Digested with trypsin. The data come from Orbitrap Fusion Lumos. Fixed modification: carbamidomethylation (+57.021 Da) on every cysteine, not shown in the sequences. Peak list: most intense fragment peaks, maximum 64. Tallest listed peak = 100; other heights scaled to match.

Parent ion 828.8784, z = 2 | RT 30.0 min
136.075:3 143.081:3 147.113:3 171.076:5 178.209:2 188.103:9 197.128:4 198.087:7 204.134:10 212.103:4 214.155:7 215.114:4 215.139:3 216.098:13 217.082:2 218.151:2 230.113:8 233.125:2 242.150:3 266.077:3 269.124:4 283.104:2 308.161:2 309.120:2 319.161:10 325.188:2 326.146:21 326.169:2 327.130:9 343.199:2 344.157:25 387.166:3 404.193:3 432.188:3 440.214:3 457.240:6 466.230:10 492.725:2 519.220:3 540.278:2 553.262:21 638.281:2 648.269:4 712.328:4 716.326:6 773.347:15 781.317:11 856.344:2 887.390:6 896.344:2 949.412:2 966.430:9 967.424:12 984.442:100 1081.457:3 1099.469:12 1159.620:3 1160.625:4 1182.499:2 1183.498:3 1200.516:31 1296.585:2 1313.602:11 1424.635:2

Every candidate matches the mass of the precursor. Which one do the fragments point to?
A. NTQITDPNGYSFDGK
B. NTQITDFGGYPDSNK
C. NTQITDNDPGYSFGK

The answer is NTQITDPNGYSFDGK, option A. Matches among the b and y ions: 16 for A, 9 for B and 10 for C.

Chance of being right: 0.99
Assignments:
984.442 → y9
1200.516 → y11
344.157 → b3
553.262 → y5
326.146 → b3-18
773.347 → y7
216.098 → b2
1099.469 → y10
967.424 → y9-17
1313.602 → y12
319.161 → y3
466.230 → y4
204.134 → y2
188.103 → a2
966.430 → y9-18
327.130 → b3-17
230.113 → int. TQ
214.155 → int. QI-28
198.087 → b2-18
887.390 → y8
716.326 → y6
457.240 → b4
197.128 → int. IT-18
269.124 → int. PNG
212.103 → int. PN
712.328 → y13-18^2
136.075 → immonium Y
147.113 → y1
440.214 → b4-17
215.139 → int. IT
432.188 → int. PNGY
519.220 → int. PNGYS
1081.457 → y10-18
242.150 → int. QI
1183.498 → y11-17
1182.499 → y11-18
492.725 → y9^2
1424.635 → y13-17
325.188 → int. TQI-18
217.082 → int. TD
1296.585 → y12-17
540.278 → b5-18
343.199 → int. TQI